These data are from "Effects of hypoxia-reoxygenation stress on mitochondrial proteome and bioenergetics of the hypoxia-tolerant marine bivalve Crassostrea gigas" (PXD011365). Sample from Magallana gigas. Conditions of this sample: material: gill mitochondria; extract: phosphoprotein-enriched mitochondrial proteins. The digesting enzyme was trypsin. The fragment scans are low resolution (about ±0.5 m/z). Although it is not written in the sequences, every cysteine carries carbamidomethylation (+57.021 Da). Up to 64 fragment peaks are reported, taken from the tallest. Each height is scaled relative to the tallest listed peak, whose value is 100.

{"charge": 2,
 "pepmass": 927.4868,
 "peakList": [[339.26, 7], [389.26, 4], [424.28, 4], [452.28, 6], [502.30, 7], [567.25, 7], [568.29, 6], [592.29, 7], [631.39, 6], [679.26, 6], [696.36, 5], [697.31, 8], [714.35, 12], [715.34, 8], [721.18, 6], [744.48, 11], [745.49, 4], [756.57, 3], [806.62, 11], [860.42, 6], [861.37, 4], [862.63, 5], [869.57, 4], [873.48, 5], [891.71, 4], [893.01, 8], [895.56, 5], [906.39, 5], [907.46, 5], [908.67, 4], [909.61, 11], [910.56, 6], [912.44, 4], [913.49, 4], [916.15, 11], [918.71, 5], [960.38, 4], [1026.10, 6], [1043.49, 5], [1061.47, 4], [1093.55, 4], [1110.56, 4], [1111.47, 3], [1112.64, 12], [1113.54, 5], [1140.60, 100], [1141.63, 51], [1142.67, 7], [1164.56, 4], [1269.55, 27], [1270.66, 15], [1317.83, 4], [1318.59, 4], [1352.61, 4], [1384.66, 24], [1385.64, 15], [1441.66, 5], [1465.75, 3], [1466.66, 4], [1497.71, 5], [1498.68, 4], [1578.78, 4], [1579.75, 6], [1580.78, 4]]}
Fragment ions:
  339.26 b3-H2O
  389.26 y3
  452.28 b4-H2O
  502.30 y4
  567.25 b5-H2O
  631.39 y5
  696.36 b6-H2O
  697.31 b6-NH3
  714.35 b6
  744.48 y6
  745.49 y6 13C
  806.62 y14^2
  873.48 y7
  906.39 b8-H2O
  912.44 y8-H2O
  1043.49 y9
  1093.55 b10-NH3
  1110.56 b10
  1111.47 b10 13C
  1140.60 y10
  1141.63 y10 13C
  1269.55 y11
  1270.66 y11 13C
  1352.61 b12
  1384.66 y12
  1385.64 y12 13C
  1465.75 b13
  1466.66 b13 13C
  1497.71 y13
  1498.68 y13 13C
  1578.78 b14
Putative IDs:
#1 ELNLDEPLGELELIEK - 99%
Modified residues: none
Chemical formula: C82H136N18O30
Calculated mass: 1852.9670 Da
Mass error: -4.3 ppm
Bonds covered: 12 of 15
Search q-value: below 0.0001
Order not fixed by the main ion series: E1-L2, L8-G9, E15-K16